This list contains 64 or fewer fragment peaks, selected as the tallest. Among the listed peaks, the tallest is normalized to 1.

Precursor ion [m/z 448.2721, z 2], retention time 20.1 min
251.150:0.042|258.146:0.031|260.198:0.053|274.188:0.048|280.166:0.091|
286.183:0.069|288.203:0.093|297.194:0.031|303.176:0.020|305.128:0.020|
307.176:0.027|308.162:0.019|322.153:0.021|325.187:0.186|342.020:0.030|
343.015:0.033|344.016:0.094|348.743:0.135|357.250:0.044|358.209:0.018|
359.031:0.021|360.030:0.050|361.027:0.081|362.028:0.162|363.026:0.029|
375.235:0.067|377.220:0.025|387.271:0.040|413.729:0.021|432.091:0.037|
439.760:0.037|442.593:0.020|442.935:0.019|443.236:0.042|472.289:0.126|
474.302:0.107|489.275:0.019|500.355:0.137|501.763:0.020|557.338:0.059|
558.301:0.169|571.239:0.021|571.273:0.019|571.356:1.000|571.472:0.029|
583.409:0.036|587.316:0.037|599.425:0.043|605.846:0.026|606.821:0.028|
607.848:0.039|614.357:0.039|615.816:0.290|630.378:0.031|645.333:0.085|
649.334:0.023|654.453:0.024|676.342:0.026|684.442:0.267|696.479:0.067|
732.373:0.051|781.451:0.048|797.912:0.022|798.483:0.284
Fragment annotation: 571.356: y5, 798.483: y7, 684.442: y6, 325.187: b3, 474.302: y4, 288.203: y2, 286.183: y5++, 375.235: y3, 781.451: y7-NH3, 439.760: precursor-NH3++, 297.194: a3, 307.176: b3-H2O, 308.162: b3-NH3, 358.209: y3-NH3
Proposed peptides:
- PNLPVSIR | 99%
Mods: none; Chemical formula: C40H70N12O11; Monoisotopic mass: 894.5287 Da; Mass error: +1.1 ppm; Explained intensity: 46%; Cleavages seen: 6 of 7; Source protein: ABC transporter (BHS09_28925, A0AAE6G467); Residues: 9-16; Taxon: Myxococcus xanthus; Order taken from the database: I7-R8

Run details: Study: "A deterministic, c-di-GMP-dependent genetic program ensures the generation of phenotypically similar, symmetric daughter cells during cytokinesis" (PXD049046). Species: Myxococcus xanthus. Sample conditions: material: cells; treatment: biotin 100 µM and cephalexin 35 µg/ml; time: 4 h; medium: 1% CTT liquid medium; extract: streptavidin enrichment of biotinylated proteins, on-bead tryptic digest. The digestion used trypsin. Fragment spectra were generated by HCD and measured on Orbitrap Exploris 480.